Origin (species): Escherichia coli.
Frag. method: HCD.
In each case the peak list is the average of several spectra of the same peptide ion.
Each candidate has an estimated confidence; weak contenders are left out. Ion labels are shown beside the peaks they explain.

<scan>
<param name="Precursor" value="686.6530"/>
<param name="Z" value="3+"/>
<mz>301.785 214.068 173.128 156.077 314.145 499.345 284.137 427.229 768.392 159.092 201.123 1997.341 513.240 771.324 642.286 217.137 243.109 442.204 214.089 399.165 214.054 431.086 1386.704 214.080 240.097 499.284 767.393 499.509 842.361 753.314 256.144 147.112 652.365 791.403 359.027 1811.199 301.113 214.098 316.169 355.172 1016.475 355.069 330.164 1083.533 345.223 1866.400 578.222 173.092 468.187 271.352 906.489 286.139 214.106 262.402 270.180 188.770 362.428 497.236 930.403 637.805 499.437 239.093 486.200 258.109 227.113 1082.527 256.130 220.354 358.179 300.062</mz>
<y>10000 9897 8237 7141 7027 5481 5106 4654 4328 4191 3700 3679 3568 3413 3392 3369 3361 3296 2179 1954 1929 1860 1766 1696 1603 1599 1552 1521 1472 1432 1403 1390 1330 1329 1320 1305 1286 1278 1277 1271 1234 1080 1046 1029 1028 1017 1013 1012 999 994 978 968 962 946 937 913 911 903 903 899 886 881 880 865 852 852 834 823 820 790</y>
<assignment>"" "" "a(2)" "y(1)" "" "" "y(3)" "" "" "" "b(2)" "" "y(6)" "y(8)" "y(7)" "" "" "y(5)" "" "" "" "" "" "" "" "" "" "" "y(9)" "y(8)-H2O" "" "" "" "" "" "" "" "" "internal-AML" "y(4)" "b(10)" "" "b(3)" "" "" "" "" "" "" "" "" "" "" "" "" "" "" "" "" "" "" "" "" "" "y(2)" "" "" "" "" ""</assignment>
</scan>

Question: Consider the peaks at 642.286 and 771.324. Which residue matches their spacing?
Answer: A residue mass of 129.043, that of glutamate (E), matches the observed gap of 129.038.

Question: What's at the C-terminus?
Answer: Histidine (H).

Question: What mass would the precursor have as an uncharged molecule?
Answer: 2056.937 Da, which is the difference m/z − 1.00728 multiplied by 3.

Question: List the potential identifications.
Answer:
- SIEQAMLDAGLSAEEASAGAH (prob. 99%)

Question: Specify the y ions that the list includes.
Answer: y1, y2, y3, y4, y5, y6, y7, y8 and y9.

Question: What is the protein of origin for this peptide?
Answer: 5-amino-6-(5-phospho-D-ribitylamino)uracil phosphatase YigB (yigB, P0ADP0), residues 79 to 99.

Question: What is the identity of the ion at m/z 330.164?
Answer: m/z 330.164 is labelled b(3), which refers to the first 3 residues (SIE), charge 1+.

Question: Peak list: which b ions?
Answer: b2, b3 and b10.